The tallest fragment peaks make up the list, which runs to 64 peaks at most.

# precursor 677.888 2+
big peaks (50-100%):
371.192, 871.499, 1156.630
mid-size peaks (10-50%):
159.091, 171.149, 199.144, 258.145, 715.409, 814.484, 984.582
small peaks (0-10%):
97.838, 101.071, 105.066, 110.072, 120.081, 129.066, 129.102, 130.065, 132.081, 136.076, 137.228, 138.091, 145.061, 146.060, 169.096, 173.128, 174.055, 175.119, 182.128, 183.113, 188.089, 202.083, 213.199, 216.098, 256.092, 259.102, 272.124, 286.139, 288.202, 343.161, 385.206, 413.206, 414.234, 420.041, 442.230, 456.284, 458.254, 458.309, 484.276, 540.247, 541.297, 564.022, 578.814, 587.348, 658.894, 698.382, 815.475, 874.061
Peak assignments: y1 (175.12), y2 (288.20), y4 (458.31), y5 (587.35), y6 (715.41), y7 (814.48), y8 (871.50), y9 (984.58), y10 (1156.63), y10 2+ (578.81), b2 (199.14), b3 (371.19), b4 (484.28), b5 (541.30), y6-NH3 (698.38), a2 (171.15), a4 (456.28), internal D[Carbamidomethyl]L-CO (258.15), internal VD[Carbamidomethyl] (272.12), internal D[Carbamidomethyl]L (286.14), internal D[Carbamidomethyl]LG (343.16), internal VD[Carbamidomethyl]L (385.21), internal VD[Carbamidomethyl]LG (442.23), Q immonium (101.07)
Rank 1: VVD[Carbamidomethyl]LGVQEGIIR, probability 90%
Formula: C59H103N17O19
Calculated mass: 1353.7616 Da
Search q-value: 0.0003
From protein: Cytosol non-specific dipeptidase (Fjoh_2400, A5FH86)
Location: 312-323
Protein's organism: Flavobacterium johnsoniae

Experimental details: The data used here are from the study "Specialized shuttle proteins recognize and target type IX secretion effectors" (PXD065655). The sample was prepared from Flavobacterium johnsoniae. Protease: trypsin. The instrument was Q Exactive Plus. Note that fragments of known charge are reported as if singly charged.